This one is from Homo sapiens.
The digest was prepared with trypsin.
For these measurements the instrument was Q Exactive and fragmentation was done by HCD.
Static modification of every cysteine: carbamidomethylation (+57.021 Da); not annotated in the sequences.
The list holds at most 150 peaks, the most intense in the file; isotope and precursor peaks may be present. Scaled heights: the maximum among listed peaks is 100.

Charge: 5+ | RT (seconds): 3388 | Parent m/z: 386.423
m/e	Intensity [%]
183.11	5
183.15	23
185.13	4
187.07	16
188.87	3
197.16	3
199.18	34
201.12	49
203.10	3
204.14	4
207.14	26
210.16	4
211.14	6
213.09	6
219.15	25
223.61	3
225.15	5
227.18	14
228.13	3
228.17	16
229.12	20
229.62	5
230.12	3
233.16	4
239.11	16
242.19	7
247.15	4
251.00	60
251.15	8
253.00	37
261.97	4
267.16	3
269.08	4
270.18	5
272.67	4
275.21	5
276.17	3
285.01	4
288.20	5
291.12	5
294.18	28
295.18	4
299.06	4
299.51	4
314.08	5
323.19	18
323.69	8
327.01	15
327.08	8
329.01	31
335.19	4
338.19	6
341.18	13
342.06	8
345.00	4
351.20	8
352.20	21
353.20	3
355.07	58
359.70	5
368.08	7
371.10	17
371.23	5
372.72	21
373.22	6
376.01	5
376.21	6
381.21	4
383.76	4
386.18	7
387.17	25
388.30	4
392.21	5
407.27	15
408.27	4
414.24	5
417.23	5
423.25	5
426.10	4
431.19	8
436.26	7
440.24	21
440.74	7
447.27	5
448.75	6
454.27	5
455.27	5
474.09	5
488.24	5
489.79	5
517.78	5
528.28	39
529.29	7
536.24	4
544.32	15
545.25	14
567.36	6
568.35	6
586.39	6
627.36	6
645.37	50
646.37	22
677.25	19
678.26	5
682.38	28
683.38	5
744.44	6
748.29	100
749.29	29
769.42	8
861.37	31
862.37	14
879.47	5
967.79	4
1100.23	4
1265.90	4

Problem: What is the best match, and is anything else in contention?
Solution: KVPDKLLDSSTVTHLFK [99%]

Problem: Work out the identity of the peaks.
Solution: 204.14 (y3 2+), 210.16 (b2-H2O), 211.14 (b2-NH3), 228.17 (b2), 272.67 (y4 2+), 276.17 (y2-H2O), 294.18 (y2), 295.18 (y2 isotope), 323.19 (y5 2+), 372.72 (y6 2+), 373.22 (y6 2+ isotope), 407.27 (y3), 408.27 (y3 isotope), 414.24 (y7-H2O 2+), 423.25 (y7 2+), 440.24 (b4), 489.79 (b9-H2O 2+), 544.32 (y4), 568.35 (b5), 627.36 (y5-H2O), 645.37 (y5), 646.37 (y5 isotope), 744.44 (y6)

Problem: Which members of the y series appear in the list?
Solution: y2, y3, y4, y5, y6 and y7.

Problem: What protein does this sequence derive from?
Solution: Proteasome subunit alpha type-6 (PSMA6, P60900), residues 55 to 71.

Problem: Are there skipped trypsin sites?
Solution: 2 missed, following K1 and K5.

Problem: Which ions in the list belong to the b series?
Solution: b2, b4 and b5.